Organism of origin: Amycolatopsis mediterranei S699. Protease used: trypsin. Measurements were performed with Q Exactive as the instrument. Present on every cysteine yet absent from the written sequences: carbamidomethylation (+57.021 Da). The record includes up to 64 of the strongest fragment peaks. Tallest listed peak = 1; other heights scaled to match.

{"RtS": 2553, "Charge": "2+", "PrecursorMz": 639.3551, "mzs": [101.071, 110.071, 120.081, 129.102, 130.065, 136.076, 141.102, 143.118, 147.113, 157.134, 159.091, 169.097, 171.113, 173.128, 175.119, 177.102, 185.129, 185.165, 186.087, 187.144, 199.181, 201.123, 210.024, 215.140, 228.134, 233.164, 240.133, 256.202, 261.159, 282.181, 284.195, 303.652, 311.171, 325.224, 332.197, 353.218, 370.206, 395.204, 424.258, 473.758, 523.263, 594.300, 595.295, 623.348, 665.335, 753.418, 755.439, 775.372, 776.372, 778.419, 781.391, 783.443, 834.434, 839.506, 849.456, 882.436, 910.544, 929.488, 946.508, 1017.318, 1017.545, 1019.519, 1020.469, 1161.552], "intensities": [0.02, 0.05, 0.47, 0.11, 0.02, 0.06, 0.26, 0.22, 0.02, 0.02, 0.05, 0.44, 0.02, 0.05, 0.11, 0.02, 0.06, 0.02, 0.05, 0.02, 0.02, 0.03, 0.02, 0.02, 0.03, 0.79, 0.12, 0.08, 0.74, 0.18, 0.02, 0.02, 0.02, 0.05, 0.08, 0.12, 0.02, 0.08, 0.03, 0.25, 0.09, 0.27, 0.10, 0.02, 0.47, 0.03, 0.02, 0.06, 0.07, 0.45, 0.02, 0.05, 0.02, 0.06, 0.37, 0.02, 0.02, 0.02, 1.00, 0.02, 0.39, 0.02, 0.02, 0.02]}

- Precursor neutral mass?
  1276.696 Da, obtained as 2 × (m/z − 1.00728).

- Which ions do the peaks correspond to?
  175.119 = y1 +R | 395.204 = y3 +GY | 523.263 = y4 +Q | 594.300 = y5 +A | 665.335 = y6 +A | 778.419 = y7 +L | 849.456 = y8 +A | 946.508 = y9 +P | 473.758 = y9^2 | 1017.545 = y10 +A | 261.159 = b2 +FL | 332.197 = b3 +A | 755.439 = b8 | 929.488 = y9-NH3 | 233.164 = a2 | 141.102 = AP-CO internal | 157.134 = LA-CO internal | 169.097 = AP internal | 185.129 = LA internal | 186.087 = QG internal | 240.133 = APA internal | 282.181 = LAP internal | 353.218 = LAPA internal | 101.071 = imm(Q) | 120.081 = imm(F) | 136.076 = imm(Y)

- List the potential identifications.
  FLAPALAAQGYR
Confidence in the match: 0.99